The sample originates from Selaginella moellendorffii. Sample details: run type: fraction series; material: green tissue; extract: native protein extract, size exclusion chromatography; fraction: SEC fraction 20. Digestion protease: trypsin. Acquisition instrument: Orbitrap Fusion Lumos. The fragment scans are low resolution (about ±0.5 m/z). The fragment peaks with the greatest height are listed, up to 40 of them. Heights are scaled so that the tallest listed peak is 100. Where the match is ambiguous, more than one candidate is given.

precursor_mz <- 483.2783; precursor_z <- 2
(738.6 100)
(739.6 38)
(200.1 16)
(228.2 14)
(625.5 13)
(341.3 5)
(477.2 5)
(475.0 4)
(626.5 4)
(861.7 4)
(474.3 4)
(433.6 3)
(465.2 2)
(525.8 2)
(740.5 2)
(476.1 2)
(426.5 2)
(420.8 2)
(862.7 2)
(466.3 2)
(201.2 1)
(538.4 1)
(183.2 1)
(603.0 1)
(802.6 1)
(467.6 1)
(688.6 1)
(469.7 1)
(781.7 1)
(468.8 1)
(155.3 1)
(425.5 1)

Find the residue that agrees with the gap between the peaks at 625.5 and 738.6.
The match is leucine or isoleucine (L/I): gap 113.1, residue mass 113.1.

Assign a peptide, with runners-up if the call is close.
{"NIISLFMK": "99%"}

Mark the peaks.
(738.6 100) y6
(739.6 38) y6 iso1
(200.1 16) a2
(228.2 14) b2
(625.5 13) y5
(341.3 5) b3
(477.2 5) none
(475.0 4) none
(626.5 4) y5 iso1
(861.7 4) none
(474.3 4) precursor-H2O(2+)
(433.6 3) none
(465.2 2) none
(525.8 2) none
(740.5 2) none
(476.1 2) none
(426.5 2) none
(420.8 2) none
(862.7 2) none
(466.3 2) none
(201.2 1) none
(538.4 1) none
(183.2 1) none
(603.0 1) none
(802.6 1) none
(467.6 1) none
(688.6 1) none
(469.7 1) none
(781.7 1) none
(468.8 1) none
(155.3 1) none
(425.5 1) none

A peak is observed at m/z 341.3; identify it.
The annotation at m/z 341.3 is b3, which stands for the first 3 residues (NII), charge 1+.